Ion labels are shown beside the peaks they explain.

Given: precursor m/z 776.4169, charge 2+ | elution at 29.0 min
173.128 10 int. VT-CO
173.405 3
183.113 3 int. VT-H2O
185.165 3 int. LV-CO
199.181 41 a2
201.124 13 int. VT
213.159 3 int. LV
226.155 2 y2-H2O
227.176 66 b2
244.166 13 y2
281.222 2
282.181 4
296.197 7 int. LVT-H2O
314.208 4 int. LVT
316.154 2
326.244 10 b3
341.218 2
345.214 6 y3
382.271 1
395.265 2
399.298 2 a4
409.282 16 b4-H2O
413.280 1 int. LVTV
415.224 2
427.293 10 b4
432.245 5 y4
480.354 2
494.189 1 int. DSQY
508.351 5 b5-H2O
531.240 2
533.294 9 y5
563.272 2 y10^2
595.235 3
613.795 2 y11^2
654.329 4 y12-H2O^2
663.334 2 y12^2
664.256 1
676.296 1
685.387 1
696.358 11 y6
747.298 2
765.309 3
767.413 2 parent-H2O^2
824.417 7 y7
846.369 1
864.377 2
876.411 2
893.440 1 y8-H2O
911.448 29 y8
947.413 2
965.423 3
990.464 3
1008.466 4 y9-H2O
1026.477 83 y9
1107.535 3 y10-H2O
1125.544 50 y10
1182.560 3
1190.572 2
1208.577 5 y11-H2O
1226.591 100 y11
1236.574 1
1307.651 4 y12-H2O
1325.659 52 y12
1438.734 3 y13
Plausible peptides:
1) LLVTVDSQYTSTPK - 0.99
Elemental formula: C69H114N16O24
Calculated mass: 1550.8192 Da
Error: +0.0 ppm
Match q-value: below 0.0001
Precursor neutral mass: 1550.819 Da
Order not fixed by the main ion series: P13-K14

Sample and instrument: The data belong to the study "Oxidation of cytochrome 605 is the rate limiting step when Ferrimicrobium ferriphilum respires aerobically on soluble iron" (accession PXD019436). The origin of the sample is Ferrimicrobium acidiphilum DSM 19497. Proteolysis was carried out with trypsin. The spectra come from Orbitrap Fusion, and fragmentation was by HCD.